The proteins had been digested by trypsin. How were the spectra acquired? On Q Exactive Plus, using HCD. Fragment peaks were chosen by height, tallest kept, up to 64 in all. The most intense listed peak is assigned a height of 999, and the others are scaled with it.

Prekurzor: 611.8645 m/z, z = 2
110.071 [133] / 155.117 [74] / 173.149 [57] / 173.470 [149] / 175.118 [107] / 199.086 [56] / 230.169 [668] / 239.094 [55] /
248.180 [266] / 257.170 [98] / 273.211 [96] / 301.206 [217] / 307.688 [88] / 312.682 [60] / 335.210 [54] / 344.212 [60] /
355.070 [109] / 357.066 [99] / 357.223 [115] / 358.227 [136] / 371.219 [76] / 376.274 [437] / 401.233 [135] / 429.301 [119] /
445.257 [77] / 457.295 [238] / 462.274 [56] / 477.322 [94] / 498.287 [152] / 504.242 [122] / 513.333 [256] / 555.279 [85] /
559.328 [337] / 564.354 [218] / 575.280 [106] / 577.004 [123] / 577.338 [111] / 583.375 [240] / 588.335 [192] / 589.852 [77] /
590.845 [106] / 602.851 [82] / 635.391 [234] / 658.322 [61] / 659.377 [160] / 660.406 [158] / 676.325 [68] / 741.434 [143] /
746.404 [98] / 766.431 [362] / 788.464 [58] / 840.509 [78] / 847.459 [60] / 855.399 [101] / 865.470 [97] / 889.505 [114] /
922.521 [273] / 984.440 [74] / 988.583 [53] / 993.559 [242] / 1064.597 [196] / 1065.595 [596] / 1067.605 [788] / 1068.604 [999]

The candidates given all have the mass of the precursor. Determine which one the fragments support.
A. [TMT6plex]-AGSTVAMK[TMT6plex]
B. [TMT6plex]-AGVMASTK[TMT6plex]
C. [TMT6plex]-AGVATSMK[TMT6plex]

[TMT6plex]-AGVMASTK[TMT6plex] (B). Matches among the b and y ions: 6 for A, 13 for B and 7 for C.

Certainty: confident
Explained peaks: tag ion 230.169 | a1 273.211 | b1 301.206 | b2 358.227 | y1 376.274 | a3 429.301 | b3 457.295 | y2 477.322 | y3 564.354 | b4 588.335 | y4 635.391 | b5 659.377 | b6 746.404 | y5 766.431 | b7 847.459 | y7 922.521